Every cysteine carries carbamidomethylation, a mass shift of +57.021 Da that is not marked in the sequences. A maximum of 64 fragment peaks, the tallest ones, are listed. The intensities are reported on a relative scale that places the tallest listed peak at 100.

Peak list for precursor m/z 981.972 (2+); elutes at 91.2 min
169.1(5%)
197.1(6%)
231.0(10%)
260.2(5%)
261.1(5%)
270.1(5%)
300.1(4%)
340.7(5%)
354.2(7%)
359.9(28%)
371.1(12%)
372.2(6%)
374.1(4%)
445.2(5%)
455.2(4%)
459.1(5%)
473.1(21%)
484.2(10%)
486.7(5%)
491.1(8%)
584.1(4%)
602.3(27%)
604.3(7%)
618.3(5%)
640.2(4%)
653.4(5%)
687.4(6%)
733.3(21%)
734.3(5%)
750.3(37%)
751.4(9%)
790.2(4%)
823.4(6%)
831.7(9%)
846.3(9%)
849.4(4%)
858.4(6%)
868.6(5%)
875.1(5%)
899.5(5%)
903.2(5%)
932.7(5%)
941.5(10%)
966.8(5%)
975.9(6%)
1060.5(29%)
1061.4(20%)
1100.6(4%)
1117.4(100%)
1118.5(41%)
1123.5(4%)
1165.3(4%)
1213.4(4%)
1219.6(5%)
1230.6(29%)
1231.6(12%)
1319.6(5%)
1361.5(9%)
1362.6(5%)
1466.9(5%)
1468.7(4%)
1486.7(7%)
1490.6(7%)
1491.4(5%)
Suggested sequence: DDEIEMIGPNVPTEYLK (secure)
PTMs: none; Formula: C86H135N19O31S; Theoretical neutral mass: 1961.9292 Da; Intensity explained: 68%; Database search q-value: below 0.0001; Protein match: Peptidase, U32 family (HMPREF0389_00504, D6GSE6); Observed mass: 1961.929 Da
Peaks accounted for:
y10	1117.4
y10 isotope	1118.5
y6	750.3
y11	1230.6
y9	1060.5
b3	359.9
b5	602.3
b6 or y6-NH3	733.3
b4	473.1
y9 isotope	1061.4
y11 isotope	1231.6
b2	231.0
y12	1361.5
y6 isotope	751.4
b7	846.3
y13	1490.6
y13 isotope	1491.4
b8	903.2
y2	260.2
a4	445.2
y5	653.4
y12 isotope	1362.6
b4-H2O	455.2
b5-H2O	584.1
b11	1213.4
y7	849.4
y10-NH3	1100.6

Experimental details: Sample source (organism): Filifactor alocis. Sample conditions: material: cells; medium: fastidious anaerobe agar; time: 3 days; extract: tryptic digest (PreOmics iST). Peptides were produced with trypsin as the protease. Tandem mass spectra were obtained on Orbitrap Fusion by means of HCD fragmentation. Fragment m/z values are accurate only to about 0.5.